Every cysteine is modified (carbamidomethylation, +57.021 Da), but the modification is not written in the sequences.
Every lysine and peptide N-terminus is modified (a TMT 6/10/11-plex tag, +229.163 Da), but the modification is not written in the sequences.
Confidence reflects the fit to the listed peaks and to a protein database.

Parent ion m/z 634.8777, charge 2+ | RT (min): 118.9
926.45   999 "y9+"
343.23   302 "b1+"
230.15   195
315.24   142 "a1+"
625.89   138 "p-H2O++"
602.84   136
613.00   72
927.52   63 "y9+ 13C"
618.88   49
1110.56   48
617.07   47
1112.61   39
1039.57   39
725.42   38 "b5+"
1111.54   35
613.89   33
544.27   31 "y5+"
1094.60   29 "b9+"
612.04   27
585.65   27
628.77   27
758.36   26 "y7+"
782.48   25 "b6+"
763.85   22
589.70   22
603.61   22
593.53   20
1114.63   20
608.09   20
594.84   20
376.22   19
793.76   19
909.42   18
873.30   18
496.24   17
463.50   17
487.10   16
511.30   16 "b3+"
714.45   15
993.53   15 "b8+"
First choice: IPATLGPNTR - 99%
Modifications: only the fixed ones | Calculated monoisotopic mass: 1267.7451 Da | Bonds covered: 6 of 9

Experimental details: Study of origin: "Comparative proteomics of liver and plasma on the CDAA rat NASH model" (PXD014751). The sample material stems from Rattus norvegicus. Cleaved with trypsin. Recorded with CID fragmentation (instrument: Orbitrap Fusion Lumos). Low-resolution MS/MS; allow 0.5 m/z on fragment masses.